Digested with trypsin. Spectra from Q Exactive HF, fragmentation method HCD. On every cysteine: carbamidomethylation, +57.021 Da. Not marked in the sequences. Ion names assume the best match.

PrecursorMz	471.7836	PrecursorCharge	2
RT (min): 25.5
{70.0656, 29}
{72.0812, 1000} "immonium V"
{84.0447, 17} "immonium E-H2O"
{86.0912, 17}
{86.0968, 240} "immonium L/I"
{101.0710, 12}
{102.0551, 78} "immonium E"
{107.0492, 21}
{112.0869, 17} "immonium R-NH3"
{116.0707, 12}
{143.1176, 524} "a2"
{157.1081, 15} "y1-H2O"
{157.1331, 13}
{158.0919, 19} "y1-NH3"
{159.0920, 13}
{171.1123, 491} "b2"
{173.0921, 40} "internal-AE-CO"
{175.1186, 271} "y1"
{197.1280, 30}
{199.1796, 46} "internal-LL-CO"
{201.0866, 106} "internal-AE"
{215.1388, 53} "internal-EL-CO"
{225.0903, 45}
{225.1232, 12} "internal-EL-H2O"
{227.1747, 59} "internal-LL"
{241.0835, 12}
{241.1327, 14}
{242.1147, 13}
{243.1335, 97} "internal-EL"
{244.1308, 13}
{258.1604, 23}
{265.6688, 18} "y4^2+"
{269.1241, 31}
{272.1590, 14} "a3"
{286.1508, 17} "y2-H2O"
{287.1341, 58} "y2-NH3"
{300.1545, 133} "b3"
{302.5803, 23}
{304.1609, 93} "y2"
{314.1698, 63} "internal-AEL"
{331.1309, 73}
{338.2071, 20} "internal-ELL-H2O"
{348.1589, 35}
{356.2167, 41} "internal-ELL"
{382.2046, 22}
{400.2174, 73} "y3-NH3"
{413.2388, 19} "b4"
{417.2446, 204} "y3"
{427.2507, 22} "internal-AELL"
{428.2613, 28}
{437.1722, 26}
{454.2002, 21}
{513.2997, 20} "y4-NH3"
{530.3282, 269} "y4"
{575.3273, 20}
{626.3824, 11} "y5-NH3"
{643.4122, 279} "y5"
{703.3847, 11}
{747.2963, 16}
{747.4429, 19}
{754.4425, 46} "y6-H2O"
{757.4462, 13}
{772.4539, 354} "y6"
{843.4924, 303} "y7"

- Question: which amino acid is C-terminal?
  Arginine (R)

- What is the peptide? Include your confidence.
  1. VAELLLER	99%

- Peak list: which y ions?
  y1, y2, y3, y4, y5, y6 and y7.

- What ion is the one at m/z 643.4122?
  The m/z 643.4122 peak is y5, meaning the last 5 residues (LLLER), charge 1+.

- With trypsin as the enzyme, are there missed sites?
  Missed cleavages: none.